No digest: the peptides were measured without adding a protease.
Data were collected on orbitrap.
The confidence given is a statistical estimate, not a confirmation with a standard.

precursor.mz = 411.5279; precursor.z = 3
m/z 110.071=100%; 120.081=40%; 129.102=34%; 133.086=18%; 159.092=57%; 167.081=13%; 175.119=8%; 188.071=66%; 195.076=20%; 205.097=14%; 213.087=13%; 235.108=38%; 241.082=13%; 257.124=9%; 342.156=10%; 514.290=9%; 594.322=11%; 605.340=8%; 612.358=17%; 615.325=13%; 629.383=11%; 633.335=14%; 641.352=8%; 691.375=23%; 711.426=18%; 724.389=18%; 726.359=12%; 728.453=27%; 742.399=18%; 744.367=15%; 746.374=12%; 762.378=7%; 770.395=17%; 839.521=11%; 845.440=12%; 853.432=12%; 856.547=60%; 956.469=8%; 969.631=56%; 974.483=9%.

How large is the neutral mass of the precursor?
The expression (m/z − 1.00728) × 3 evaluates to 1231.562 Da.

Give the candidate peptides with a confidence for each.
EEEVRFTHW, high, 99%

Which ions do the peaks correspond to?
immonium H 110.071, immonium F 120.081, immonium W 159.092, y1 205.097, b2-H2O 241.082, y2 342.156, y5 746.374, y6 845.440, y7-H2O 956.469, y7 974.483
Apparently also in the isolation window: DFLKVLNRAR, 3+, precursor 411.25. Ions: y1 175.119, y5 629.383, y6 728.453, y7 856.547, y8 969.631